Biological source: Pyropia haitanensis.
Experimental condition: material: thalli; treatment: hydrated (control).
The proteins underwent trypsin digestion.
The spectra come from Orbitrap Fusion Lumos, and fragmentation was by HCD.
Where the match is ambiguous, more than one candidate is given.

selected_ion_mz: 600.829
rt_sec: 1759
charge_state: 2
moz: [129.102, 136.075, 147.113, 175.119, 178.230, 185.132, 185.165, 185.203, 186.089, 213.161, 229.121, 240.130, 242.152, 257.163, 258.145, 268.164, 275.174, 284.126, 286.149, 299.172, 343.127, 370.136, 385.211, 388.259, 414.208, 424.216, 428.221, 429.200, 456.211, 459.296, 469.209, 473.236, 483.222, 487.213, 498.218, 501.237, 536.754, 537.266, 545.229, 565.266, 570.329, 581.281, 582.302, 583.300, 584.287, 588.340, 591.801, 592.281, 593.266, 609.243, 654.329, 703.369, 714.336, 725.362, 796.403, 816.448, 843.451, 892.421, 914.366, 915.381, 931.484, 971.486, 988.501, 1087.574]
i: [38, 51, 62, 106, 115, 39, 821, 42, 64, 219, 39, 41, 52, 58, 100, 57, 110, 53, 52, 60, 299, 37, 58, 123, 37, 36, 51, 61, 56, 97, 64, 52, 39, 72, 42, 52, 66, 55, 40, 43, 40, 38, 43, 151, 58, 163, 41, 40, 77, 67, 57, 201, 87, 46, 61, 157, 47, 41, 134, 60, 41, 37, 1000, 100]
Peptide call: LVGDIDEAIQK
Estimated confidence: 99%
Modified residues: none; Elemental formula: C52H89N13O19; Calculated mass: 1199.6398 Da; Matched intensity: 57%; Cleavages seen: 10 of 10; Precursor neutral mass: 1199.643 Da; Specificity: one end was not made by the enzyme; Stretches of unproven order: none
Assignments:
129.102	y1-H2O+
147.113	y1+
185.132	internal AI
185.165	a2+
213.161	b2+
229.121	internal DI
242.152	internal IQ
257.163	y2-H2O+
258.145	y2-NH3+
275.174	y2+
385.211	b4+
388.259	y3+
429.200	internal IDEA
459.296	y4+
570.329	y5-H2O+
588.340	y5+
703.369	y6+
816.448	y7+
931.484	y8+
971.486	y9-NH3+
988.501	y9+
1087.574	y10+